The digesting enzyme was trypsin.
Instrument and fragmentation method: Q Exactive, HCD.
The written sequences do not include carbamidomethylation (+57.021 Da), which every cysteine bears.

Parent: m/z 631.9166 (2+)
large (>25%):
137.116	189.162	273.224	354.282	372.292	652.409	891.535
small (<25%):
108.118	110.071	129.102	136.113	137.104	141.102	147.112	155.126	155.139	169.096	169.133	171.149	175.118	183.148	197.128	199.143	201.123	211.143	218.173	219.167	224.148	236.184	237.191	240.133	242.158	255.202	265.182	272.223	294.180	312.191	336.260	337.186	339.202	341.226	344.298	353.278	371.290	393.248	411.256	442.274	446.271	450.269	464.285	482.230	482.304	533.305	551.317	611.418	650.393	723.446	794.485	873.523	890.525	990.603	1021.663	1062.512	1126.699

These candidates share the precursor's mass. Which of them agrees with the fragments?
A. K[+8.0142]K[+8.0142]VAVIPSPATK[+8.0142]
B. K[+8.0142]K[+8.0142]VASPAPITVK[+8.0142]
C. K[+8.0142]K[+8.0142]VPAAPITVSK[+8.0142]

The answer is C. Ion types: b and y; matched: 7 for A, 7 for B and 14 for C.

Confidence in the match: near certain
Peaks accounted for:
* 137.116 = y1-H2O
* 141.102 = internal PA-CO
* 155.126 = y1
* 169.096 = internal PA
* 169.133 = internal VP-CO
* 183.148 = internal PI-CO
* 197.128 = internal VP
* 201.123 = internal TV
* 211.143 = internal PI
* 224.148 = y2-H2O
* 236.184 = internal K[+8.0142]V
* 240.133 = internal PAA
* 242.158 = y2
* 273.224 = b2
* 294.180 = internal PIT-H2O
* 312.191 = internal PIT
* 337.186 = internal PAAP
* 339.202 = internal VPAA
* 341.226 = y3
* 344.298 = a3
* 354.282 = b3-H2O
* 372.292 = b3
* 411.256 = internal PITV
* 442.274 = y4
* 446.271 = y9²⁺
* 450.269 = internal PAAPI
* 551.317 = internal PAAPIT
* 611.418 = b6
* 652.409 = y6
* 723.446 = y7
* 794.485 = y8
* 873.523 = y9-H2O
* 891.535 = y9
* 990.603 = y10
* 1021.663 = b10